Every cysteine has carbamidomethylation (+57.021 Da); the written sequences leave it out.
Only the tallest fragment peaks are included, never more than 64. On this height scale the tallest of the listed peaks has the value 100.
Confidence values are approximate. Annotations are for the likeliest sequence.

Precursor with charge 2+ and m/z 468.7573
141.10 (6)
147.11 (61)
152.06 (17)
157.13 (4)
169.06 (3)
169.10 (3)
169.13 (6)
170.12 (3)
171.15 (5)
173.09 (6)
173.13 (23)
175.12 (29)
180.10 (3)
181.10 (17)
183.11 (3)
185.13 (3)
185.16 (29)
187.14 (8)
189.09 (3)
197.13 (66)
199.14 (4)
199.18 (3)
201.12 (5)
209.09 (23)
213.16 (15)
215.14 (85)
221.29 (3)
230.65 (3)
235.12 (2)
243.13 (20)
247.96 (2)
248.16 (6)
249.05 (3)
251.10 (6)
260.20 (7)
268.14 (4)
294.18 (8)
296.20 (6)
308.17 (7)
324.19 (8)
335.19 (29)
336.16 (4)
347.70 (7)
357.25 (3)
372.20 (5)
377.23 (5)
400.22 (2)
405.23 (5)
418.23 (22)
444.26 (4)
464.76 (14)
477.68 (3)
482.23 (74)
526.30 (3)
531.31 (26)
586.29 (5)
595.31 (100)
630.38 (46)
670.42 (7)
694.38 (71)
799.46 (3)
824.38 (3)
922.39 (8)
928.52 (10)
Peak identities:
m/z 595.31: y5
m/z 215.14: a2
m/z 482.23: y4
m/z 694.38: y6
m/z 147.11: y1
m/z 630.38: y6-CH4SO
m/z 335.19: y3
m/z 185.16: internal IV-CO
m/z 531.31: y5-CH4SO
m/z 418.23: y4-CH4SO
m/z 243.13: b2
m/z 213.16: internal IV
m/z 324.19: b3-H2O
m/z 347.70: y6(2+)
m/z 248.16: y2
m/z 189.09: internal ST
Candidate: EIVIM(ox)STK
Confidence: very strong
PTMs: oxidation on M5
Chemical formula: C40H73N9O14S
Monoisotopic mass: 935.4998 Da
Precursor mass error: +0.3 ppm
Explained intensity: 62%
Protein: Putative H/ACA ribonucleoprotein complex subunit 4 (dkc-1, O17919)
Location: 320-327
Order not shown by the fragments: E1-I2

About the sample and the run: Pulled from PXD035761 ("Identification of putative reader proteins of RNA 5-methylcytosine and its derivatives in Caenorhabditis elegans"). This one is from Caenorhabditis elegans. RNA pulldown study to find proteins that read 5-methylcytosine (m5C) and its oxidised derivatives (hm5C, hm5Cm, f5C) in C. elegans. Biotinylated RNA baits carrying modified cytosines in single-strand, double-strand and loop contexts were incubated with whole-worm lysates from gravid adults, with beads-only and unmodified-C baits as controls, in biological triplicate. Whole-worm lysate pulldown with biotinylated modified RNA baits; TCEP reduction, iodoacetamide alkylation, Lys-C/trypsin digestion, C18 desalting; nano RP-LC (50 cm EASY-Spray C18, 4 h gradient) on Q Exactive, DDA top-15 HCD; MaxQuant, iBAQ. Conditions of this sample: material: whole worm lysate, RNA bait pulldown; time: gravid adult; medium: NGM plates with E. coli HB101. The digest was prepared with trypsin. The measurements were made on Q Exactive. Fragment peaks have been charge-reduced to 1+ wherever their charge could be determined.